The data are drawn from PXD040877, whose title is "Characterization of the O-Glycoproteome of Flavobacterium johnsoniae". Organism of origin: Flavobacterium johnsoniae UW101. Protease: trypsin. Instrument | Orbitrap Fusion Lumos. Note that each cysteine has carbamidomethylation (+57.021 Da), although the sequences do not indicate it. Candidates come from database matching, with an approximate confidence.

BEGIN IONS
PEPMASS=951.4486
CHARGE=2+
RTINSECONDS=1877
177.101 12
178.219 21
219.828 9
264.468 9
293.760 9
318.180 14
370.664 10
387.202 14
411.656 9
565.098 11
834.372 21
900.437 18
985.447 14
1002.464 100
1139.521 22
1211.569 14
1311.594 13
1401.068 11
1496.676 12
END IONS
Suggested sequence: GFICLTAHPAGCEQNVK [90%]
Calculated monoisotopic mass: 1900.8924 Da
Matched intensity: 66%
Protein match: Enoyl-[acyl-carrier-protein] reductase [NADH] (fabV, A5FE91)
Location: 9-25
Protein's organism: Flavobacterium johnsoniae
Observed mass: 1900.883 Da
Peak assignments: 834.37: y7; 1002.46: y9; 1139.52: y10; 1311.59: y12; 318.18: b3; 900.44: b8; 985.45: y9-NH3; 177.10: a2; 387.20: ICL internal